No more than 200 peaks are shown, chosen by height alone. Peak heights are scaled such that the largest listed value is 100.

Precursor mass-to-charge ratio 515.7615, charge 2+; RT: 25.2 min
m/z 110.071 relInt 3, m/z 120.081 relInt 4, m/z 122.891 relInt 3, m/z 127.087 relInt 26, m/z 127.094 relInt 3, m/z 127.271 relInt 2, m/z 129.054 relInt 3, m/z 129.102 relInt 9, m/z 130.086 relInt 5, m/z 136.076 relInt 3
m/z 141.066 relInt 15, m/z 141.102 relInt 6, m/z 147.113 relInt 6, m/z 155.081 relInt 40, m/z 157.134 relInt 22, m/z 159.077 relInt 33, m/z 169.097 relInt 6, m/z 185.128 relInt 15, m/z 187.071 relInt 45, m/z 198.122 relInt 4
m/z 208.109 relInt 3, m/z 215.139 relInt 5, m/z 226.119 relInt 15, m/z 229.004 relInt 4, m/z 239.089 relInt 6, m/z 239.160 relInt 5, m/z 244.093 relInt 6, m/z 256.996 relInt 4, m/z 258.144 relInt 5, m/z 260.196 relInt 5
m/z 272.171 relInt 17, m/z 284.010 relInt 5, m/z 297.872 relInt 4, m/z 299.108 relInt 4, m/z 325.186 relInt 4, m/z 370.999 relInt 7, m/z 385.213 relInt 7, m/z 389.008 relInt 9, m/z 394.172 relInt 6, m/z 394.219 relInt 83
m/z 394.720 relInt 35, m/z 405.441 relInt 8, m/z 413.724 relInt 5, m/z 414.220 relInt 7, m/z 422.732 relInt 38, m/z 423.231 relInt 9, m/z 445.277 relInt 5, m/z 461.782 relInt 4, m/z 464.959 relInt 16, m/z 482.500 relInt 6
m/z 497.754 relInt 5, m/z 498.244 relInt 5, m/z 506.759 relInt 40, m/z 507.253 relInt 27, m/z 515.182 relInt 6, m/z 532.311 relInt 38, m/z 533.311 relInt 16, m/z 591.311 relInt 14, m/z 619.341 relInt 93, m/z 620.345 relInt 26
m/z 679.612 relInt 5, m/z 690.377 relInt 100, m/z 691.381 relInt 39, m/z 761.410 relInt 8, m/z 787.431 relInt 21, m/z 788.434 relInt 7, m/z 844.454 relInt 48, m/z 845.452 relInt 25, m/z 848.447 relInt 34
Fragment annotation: 147.113 (y_1 +K), 260.196 (y_2 +L), 445.277 (y_4 +AN), 532.311 (y_5 +S), 619.341 (y_6 +S), 690.377 (y_7 +A), 787.431 (y_8 +P), 394.219 (y_8 2+), 844.454 (y_9 +G), 422.732 (y_9 2+), 187.071 (b_2 +GE), 244.093 (b_3 +G), 129.102 (y_1-H2O), 130.086 (y_1-NH3), 258.144 (y_5-NH3 2+), 385.213 (y_8-H2O 2+), 413.724 (y_9-H2O 2+), 414.220 (y_9-NH3 2+), 394.172 (b_5-H2O), 159.077 (a_2), 506.759 (p-H2O 2+), 507.253 (p-NH3 2+), 127.087 (internal-GP-CO), 141.102 (internal-PA-CO), 155.081 (internal-GP), 169.097 (internal-PA), 226.119 (internal-GPA), 394.720 (y_8 2+ isotope), 423.231 (y_9 2+ isotope), 533.311 (y_5 isotope), 620.345 (y_6 isotope), 691.381 (y_7 isotope), 788.434 (y_8 isotope), 845.452 (y_9 isotope)
Match: GEGPASSANLK
Confidence: 0.99
Competing matches: none found
Modified residues: none | Matched intensity: 77% | From protein: Golgin subfamily A member 2 (GOLGA2, Q08379) | Protein positions: 147-157 | Observed mass: 1029.508 Da

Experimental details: Biological source: Homo sapiens. Precursors were fragmented using HCD.